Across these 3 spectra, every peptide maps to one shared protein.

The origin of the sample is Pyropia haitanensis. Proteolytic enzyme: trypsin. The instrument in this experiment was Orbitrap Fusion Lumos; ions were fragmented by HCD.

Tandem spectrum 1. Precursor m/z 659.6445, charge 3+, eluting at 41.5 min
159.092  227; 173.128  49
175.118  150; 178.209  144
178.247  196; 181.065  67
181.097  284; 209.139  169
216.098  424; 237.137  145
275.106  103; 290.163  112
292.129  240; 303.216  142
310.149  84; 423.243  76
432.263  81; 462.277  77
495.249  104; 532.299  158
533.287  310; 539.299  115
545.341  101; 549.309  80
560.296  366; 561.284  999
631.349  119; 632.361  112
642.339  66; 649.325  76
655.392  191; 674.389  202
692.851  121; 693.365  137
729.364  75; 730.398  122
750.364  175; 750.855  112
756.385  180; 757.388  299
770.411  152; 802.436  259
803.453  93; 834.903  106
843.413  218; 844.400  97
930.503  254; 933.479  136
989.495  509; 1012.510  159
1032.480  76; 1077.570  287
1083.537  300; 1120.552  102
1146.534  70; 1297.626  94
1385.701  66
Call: YQWDSGYFQQEIEKR (high)
Fragment matches: imm(W) 159.092, y1+ 175.118, b2-NH3+ 275.106, b2+ 292.129, y2+ 303.216, y3+ 432.263, y4+ 545.341, y10++ 649.325, y5+ 674.389, y11++ 692.851, y12++ 750.364, y6+ 802.436, y13-NH3++ 834.903, y13++ 843.413, y7+ 930.503, y8+ 1077.570

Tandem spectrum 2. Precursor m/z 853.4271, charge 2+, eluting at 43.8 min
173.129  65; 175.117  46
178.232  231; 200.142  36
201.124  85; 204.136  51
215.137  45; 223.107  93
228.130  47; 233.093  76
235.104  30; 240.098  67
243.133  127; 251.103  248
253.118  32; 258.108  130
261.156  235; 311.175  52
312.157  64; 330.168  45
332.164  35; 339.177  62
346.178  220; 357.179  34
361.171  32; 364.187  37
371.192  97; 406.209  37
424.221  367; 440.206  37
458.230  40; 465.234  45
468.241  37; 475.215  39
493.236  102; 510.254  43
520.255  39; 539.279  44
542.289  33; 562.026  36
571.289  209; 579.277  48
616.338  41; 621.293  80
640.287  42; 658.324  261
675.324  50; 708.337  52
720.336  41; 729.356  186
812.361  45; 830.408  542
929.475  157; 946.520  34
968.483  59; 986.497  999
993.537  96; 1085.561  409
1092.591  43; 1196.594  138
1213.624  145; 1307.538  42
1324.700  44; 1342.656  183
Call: YSIEQVGVTASFYGGK (high)
Fragment matches: int SI-CO 173.129, int SI 201.124, y2+ 204.136, a2+ 223.107, b2-H2O+ 233.093, int EQ-H2O 240.098, int IE 243.133, b2+ 251.103, int EQ 258.108, y3+ 261.156, int SIE-H2O 312.157, int SIE 330.168, b3-H2O+ 346.178, int EQV 357.179, b3+ 364.187, int IEQ 371.192, y4-H2O+ 406.209, y4+ 424.221, y9++ 465.234, b4-H2O+ 475.215, b4+ 493.236, y5+ 571.289, b5+ 621.293, y6+ 658.324, y7+ 729.356, y8+ 830.408, y9+ 929.475, y10-H2O+ 968.483, y10+ 986.497, y11+ 1085.561, y12-NH3+ 1196.594, y12+ 1213.624, y13+ 1342.656

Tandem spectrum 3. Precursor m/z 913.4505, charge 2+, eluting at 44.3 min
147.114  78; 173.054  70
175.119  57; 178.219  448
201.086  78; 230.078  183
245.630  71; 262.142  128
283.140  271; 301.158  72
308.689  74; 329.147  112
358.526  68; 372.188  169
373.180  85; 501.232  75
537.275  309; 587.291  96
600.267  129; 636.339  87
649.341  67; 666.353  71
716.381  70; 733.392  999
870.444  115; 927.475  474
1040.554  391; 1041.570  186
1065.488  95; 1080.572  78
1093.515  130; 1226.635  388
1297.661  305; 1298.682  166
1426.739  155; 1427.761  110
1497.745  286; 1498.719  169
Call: GDGVAEAWLGHPVFQDK (high)
Fragment matches: y1+ 147.114, b2+ 173.054, b3+ 230.078, y2+ 262.142, b4+ 329.147, y3-H2O+ 372.188, y3-NH3+ 373.180, y4+ 537.275, b7+ 600.267, y5+ 636.339, y11++ 649.341, y6+ 733.392, y7+ 870.444, y8+ 927.475, y9+ 1040.554, b11+ 1093.515, y10+ 1226.635, y11+ 1297.661, y12+ 1426.739, y13+ 1497.745

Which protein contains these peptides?
Photosystem II CP47 reaction center protein (psbB, Q1XDG4, Pyropia yezoensis).

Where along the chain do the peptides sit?
YQWDSGYFQQEIEKR (273-287), GDGVAEAWLGHPVFQDK (333-349), YSIEQVGVTASFYGGK (390-405).

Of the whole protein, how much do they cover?
The protein has 509 residues and they cover 48 of them (9%).